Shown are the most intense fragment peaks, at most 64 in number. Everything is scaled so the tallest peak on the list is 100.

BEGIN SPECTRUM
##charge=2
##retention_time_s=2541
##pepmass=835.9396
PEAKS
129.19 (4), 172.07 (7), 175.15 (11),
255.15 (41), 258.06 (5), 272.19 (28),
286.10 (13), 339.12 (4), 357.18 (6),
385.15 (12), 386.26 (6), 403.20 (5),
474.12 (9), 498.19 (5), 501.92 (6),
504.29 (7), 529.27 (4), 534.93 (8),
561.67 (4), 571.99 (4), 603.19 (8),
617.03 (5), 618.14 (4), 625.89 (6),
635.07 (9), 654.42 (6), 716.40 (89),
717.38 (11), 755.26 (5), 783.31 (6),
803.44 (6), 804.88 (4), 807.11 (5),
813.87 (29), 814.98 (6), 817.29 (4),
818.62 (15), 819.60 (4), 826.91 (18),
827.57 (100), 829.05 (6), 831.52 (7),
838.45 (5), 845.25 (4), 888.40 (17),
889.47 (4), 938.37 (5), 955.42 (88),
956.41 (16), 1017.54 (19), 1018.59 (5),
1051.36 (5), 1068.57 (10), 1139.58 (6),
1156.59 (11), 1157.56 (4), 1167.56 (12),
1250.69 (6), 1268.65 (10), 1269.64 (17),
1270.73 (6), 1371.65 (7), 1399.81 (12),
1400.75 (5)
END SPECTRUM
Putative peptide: NGNVLREGDLVTMPR, very strong
PTMs: none
Monoisotopic mass: 1669.8570 Da
Explained intensity: 69%
Neutral mass: 1669.865 Da
Peak labels:
172.07 → b2
175.15 → y1
255.15 → y2-NH3
258.06 → a3
272.19 → y2
286.10 → b3
357.18 → a4
385.15 → b4
403.20 → y3
498.19 → b5
504.29 → y4
534.93 → b10++
603.19 → y5
635.07 → y11-H2O++ or b12++
654.42 → b6
716.40 → y6
717.38 → y6 M+1
783.31 → b7
826.91 → precursor-H2O++
831.52 → y7
888.40 → y8
889.47 → y8 M+1
938.37 → b9-NH3
955.42 → b9
956.41 → b9 M+1
1017.54 → y9
1018.59 → y9 M+1
1068.57 → b10
1139.58 → a11
1156.59 → y10-NH3
1157.56 → y10-NH3 M+1
1167.56 → b11
1250.69 → b12-H2O
1268.65 → b12
1269.64 → y11-NH3
1270.73 → y11-NH3 M+1
1371.65 → a13
1399.81 → b13
1400.75 → b13 M+1

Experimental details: In terms of species, the sample is from Sus scrofa domesticus. Experimental condition: strain: Duroc; material: seminal plasma extracellular vesicles; method: nano-LC C18, Orbitrap Fusion Lumos, positive mode, data-dependent acquisition. Cleavage enzyme: trypsin. Fragmentation by HCD. MS2 resolution: low (0.5 m/z tolerance).